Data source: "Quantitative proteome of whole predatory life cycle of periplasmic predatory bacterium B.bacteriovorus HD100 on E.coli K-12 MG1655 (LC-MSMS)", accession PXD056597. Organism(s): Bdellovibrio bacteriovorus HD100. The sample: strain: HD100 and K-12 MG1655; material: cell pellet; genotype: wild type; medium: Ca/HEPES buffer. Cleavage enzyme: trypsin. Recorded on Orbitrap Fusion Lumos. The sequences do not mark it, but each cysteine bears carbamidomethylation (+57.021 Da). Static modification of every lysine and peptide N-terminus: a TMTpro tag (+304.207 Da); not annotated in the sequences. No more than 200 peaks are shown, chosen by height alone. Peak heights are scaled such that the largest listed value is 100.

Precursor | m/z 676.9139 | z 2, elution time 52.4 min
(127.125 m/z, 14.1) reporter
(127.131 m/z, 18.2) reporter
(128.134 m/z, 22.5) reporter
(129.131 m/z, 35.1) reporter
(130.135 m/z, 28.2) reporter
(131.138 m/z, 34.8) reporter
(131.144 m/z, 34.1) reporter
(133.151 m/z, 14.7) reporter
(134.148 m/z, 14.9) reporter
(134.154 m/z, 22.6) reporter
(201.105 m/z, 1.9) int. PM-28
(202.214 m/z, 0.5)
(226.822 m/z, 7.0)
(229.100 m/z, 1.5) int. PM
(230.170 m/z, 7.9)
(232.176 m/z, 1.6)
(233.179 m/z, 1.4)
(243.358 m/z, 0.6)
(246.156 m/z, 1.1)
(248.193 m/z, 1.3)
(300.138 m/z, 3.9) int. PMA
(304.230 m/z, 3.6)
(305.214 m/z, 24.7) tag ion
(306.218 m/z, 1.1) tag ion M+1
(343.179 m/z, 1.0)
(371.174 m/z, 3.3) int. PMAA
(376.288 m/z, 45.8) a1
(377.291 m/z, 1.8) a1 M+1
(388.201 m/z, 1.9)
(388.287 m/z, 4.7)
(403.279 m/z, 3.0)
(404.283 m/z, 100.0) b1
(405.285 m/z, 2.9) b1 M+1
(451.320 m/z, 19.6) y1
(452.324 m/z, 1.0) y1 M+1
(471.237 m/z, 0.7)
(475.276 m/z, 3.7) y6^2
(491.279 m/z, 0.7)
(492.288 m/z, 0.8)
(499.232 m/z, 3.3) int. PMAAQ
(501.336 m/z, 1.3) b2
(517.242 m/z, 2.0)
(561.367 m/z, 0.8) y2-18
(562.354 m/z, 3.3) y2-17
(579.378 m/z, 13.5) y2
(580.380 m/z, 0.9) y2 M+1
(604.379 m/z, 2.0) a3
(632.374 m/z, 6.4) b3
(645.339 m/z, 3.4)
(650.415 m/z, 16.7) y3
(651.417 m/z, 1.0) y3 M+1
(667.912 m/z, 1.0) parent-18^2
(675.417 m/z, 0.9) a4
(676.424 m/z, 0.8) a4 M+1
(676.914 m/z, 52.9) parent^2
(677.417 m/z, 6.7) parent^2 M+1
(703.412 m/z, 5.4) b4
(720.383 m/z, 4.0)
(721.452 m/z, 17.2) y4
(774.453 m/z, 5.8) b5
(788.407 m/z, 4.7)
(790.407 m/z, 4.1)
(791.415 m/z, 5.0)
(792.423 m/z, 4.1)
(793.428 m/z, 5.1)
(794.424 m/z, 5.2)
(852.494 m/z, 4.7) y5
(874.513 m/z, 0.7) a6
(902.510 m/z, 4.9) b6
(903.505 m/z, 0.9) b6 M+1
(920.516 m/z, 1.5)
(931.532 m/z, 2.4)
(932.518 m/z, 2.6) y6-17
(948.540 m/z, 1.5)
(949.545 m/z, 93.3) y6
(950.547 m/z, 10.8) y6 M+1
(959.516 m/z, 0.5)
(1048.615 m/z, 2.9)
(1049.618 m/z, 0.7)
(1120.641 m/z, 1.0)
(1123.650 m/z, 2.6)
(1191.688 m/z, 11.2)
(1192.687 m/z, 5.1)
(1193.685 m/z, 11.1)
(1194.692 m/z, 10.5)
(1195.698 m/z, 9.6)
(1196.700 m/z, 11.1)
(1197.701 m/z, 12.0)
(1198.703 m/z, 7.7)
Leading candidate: VPMAAQK (prob. 99%)
Monoisotopic mass: 1351.8143 Da
Explained intensity: 81%
Bonds covered: 6 of 6
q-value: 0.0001
Residues whose order the peaks leave open: none